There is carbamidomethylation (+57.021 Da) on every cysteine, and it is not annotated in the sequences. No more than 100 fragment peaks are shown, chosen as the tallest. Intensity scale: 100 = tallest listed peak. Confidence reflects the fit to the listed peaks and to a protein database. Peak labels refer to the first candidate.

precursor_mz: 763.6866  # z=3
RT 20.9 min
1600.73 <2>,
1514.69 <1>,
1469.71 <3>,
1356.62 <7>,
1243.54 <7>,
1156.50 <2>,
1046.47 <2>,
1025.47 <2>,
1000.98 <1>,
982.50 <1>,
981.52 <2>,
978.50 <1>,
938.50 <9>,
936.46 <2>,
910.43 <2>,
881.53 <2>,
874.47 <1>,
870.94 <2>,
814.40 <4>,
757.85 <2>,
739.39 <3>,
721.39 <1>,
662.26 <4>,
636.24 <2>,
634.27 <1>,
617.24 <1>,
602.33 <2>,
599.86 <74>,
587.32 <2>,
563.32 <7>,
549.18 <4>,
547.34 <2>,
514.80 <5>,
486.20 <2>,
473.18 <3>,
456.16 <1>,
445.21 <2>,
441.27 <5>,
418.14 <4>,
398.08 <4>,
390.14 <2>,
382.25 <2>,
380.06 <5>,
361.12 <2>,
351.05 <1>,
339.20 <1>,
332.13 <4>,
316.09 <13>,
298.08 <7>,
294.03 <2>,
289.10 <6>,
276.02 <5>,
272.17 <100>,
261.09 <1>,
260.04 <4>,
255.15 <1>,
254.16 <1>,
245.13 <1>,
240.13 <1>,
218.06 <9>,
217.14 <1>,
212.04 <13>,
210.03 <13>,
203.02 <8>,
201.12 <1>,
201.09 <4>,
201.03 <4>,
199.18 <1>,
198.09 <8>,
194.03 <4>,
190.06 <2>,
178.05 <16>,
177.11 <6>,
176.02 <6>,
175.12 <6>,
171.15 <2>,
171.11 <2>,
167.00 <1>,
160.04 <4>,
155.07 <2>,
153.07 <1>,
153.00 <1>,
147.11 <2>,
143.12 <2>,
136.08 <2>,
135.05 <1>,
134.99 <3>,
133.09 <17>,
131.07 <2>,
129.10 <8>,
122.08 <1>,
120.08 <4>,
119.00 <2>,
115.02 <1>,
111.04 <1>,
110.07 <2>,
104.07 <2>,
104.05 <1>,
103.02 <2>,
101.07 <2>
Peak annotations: y1 (175.12), y2 (272.17), y5 (602.33), y6 (739.39), y13 (1514.69), y13(2+) (757.85), y14(2+) (814.40), y15(2+) (870.94), y16(2+) (936.46), y17(2+) (1000.98), b2 (218.06), b3 (289.10), b4 (418.14), b5 (549.18), b6 (662.26), y2-17 (255.15), a2 (190.06), a4 (390.14), a6 (634.27), AEM internal (332.13), CAE internal (361.12), AEMI internal (445.21), imm. Q (101.07), imm. M (104.05), imm. H (110.07)
Best match: GCAEMIISMDSNQIHSKDPR (99%)
Modifications: only the fixed ones | Calculated monoisotopic mass: 2288.0348 Da | Mass error: +1.4 ppm | Cleavages seen: 10 of 19 | Protein match: 85/88 kDa calcium-independent phospholipase A2 (Pla2g6, P97819) | Protein positions: 266-285 | Taxon: Mus musculus | Measured neutral mass: 2288.038 Da

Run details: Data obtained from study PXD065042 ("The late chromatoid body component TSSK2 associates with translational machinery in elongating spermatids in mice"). organism=Mus musculus. Protein digestion was performed with trypsin. Instrument = Q Exactive HF; fragmentation = HCD.